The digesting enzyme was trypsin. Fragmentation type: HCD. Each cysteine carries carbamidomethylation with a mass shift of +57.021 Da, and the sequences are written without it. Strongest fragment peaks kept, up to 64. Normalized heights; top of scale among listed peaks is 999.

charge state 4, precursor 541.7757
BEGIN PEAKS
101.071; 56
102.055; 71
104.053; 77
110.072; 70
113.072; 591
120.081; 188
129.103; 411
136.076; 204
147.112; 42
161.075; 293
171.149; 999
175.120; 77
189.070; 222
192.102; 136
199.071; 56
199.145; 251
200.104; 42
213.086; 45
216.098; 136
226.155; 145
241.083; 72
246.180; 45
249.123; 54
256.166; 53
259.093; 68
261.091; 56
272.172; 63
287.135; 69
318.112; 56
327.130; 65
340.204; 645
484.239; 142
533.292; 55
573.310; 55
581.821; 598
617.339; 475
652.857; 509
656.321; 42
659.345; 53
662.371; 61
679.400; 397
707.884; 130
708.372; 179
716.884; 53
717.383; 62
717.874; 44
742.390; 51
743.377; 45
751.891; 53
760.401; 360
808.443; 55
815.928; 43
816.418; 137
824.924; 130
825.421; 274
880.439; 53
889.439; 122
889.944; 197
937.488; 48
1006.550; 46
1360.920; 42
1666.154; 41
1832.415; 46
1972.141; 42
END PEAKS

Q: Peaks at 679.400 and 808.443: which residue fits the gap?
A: The spacing comes out at 129.043. That corresponds to glutamate (E), residue mass 129.043.

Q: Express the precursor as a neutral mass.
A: The value is 2163.074 Da, the product of (m/z − 1.00728) and 4.

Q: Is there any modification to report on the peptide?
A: Nope.

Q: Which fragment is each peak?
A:
- 175.120: y1+ +R
- 272.172: y2+ +P
- 679.400: y6+
- 340.204: y6++
- 808.443: y7+ +E
- 937.488: y8+ +E
- 533.292: y9++ +K
- 581.821: y10++ +P
- 617.339: y11++ +A
- 652.857: y12++ +A
- 716.884: y13++ +Q
- 760.401: y14++ +S
- 824.924: y15++ +E
- 889.439: y16++ +E
- 199.145: b2+ +VV
- 256.166: b3+ +G
- 662.371: y6-NH3+
- 573.310: y10-NH3++
- 707.884: y13-H2O++
- 708.372: y13-NH3++
- 751.891: y14-NH3++
- 816.418: y15-NH3++
- 880.439: y16-H2O++
- 171.149: a2+
- 161.075: GM-CO internal
- 189.070: GM internal
- 200.104: QA internal
- 216.098: SQ internal
- 226.155: PK internal
- 241.083: EE-H2O internal
- 259.093: EE internal
- 261.091: ME internal
- 287.135: SQA internal
- 318.112: GME internal
- 484.239: PKEE internal
- 101.071: Q immonium
- 102.055: E immonium
- 104.053: M immonium
- 717.383: y13++ isotope
- 889.944: y16++ isotope

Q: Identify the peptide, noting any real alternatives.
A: VVGMEESQAAPKEEPGPRPR [0.99]

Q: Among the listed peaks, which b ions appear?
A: b2 and b3.